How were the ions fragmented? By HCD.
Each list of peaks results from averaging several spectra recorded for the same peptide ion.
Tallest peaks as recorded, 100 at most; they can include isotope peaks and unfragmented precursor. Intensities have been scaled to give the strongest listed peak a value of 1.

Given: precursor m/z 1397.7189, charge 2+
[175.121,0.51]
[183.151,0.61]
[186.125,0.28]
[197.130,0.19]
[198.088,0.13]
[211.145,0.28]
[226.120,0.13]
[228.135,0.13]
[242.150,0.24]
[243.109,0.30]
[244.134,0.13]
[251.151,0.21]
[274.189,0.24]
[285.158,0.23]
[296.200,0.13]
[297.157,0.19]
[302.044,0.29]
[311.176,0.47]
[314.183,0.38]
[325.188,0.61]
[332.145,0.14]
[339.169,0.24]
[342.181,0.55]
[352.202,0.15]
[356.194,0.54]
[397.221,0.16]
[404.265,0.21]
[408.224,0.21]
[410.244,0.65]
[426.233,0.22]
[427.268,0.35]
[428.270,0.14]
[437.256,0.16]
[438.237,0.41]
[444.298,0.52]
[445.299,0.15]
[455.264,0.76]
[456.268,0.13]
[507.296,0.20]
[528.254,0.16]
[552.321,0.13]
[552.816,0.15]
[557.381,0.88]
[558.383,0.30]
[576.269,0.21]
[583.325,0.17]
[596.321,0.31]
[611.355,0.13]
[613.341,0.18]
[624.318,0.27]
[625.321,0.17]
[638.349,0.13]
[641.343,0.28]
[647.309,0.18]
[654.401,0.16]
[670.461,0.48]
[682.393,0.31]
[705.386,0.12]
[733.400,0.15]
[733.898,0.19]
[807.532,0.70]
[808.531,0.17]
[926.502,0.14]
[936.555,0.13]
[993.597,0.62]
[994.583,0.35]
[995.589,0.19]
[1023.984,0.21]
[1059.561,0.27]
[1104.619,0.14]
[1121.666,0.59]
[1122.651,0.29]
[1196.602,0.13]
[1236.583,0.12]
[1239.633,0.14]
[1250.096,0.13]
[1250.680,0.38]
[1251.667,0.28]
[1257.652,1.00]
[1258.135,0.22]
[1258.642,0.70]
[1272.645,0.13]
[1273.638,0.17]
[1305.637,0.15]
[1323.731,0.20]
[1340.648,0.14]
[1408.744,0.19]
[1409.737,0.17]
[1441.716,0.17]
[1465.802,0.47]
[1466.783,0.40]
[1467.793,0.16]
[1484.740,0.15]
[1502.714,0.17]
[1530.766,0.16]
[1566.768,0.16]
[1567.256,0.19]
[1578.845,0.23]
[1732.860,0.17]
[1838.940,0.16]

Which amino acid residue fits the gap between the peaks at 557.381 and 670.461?
For a gap of 113.080, the match is leucine or isoleucine (L/I), with residue mass 113.084.

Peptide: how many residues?
The peptide is 26 residues long.

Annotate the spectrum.
175.121 y1+, 274.189 y2+, 444.298 y4+, 557.381 y5+, 670.461 y6+, 807.532 y7+, 936.555 y8+, 993.597 y9+, 1121.666 y10+, 1250.680 y11+, 1408.744 y13+, 1465.802 y14+, 733.400 y14++, 1578.845 y15+, 1272.645 y24++, 251.151 b2+, 352.202 b3+, 427.268 y4-NH3+, 1104.619 y10-NH3+, 285.158 internal-NAV, 428.270 y4-NH3+ iso1, 445.299 y4+ iso1, 558.383 y5+ iso1, 733.898 y14++ iso1, 808.531 y7+ iso1, 1122.651 y10+ iso1, 1251.667 y11+ iso1, 1409.737 y13+ iso1, 1466.783 y14+ iso1, 1467.793 y14+ iso2

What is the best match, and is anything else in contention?
LHTC(+57.02)NAVLSGYLGSAEQGEHILGIVR
Estimated probability: 0.99

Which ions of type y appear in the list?
y1, y2, y4, y5, y6, y7, y8, y9, y10, y11, y13, y14, y15 and y24.